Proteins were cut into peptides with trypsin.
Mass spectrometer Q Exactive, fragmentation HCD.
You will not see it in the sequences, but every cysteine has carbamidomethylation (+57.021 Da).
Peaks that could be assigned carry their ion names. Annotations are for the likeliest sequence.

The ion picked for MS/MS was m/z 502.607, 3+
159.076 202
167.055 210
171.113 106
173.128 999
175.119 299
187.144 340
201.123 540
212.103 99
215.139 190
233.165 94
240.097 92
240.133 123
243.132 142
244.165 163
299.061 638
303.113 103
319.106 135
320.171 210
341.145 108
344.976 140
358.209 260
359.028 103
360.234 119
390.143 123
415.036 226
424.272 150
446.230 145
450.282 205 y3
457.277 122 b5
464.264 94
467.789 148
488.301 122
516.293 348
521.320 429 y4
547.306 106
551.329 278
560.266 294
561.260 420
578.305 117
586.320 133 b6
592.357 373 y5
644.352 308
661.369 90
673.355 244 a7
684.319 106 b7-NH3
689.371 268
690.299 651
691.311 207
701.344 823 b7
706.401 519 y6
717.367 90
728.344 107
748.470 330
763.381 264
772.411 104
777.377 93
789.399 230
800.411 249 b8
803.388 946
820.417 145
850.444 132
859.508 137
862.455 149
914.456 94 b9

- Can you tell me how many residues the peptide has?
  Residues: 14.

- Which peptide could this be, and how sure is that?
  KGISAEDVNAAFRK
Conf.: very strong

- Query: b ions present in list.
  b5, b6, b7, b8 and b9.